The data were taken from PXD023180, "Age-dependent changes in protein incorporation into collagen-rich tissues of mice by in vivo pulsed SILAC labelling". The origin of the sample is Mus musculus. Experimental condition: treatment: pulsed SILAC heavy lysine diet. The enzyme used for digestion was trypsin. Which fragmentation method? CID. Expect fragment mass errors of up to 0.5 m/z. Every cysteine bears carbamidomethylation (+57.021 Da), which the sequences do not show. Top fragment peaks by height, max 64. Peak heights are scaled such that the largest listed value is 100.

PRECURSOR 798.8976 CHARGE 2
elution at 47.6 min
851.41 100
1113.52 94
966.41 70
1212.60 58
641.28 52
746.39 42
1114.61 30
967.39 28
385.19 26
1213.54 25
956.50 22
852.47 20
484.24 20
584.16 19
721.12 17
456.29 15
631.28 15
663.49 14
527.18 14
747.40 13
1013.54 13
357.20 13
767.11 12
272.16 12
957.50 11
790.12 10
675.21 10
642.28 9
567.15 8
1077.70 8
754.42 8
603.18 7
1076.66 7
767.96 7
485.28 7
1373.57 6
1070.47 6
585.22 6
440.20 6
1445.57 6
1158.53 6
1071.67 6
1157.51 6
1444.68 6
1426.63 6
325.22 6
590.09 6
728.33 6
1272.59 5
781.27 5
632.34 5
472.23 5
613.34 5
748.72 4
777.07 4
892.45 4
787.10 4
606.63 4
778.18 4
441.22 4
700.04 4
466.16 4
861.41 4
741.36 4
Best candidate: GVDIVM(+15.99)DPLGGSDTAK(+6.02)
ID confidence: almost certain
PTMs: oxidation on M6 and a heavy SILAC label on K16; Theoretical neutral mass: 1595.7808 Da; Matched intensity: 88%; Bond coverage: 14 of 15; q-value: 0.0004; Protein match: Synaptic vesicle membrane protein VAT-1 homolog (Vat1, Q62465); Position in protein: 269-284; Stretches of unproven order: G1-V2
Peak labels: 272.16 -> b3 | 325.22 -> y3 | 357.20 -> a4 | 385.19 -> b4 | 440.20 -> y4 | 456.29 -> a5 | 466.16 -> b5-H2O | 484.24 -> b5 | 485.28 -> b5 M+1 | 527.18 -> y5 | 567.15 -> y6-NH3 | 584.16 -> y6 | 585.22 -> y6 M+1 | 613.34 -> b6-H2O | 631.28 -> b6 | 632.34 -> b6 M+1 | 641.28 -> y7 | 642.28 -> y7 M+1 | 663.49 -> y13++ | 721.12 -> y14++ | 728.33 -> b7-H2O | 746.39 -> b7 | 747.40 -> b7 M+1 | 754.42 -> y8 | 790.12 -> parent-H2O++ | 851.41 -> y9 | 852.47 -> y9 M+1 | 956.50 -> b9 | 957.50 -> b9 M+1 | 966.41 -> y10 | 967.39 -> y10 M+1 | 1013.54 -> b10 | 1070.47 -> b11 | 1113.52 -> y11 | 1114.61 -> y11 M+1 | 1157.51 -> b12 | 1212.60 -> y12 | 1213.54 -> y12 M+1 | 1272.59 -> b13 | 1373.57 -> b14 | 1426.63 -> b15-H2O | 1444.68 -> b15 | 1445.57 -> b15 M+1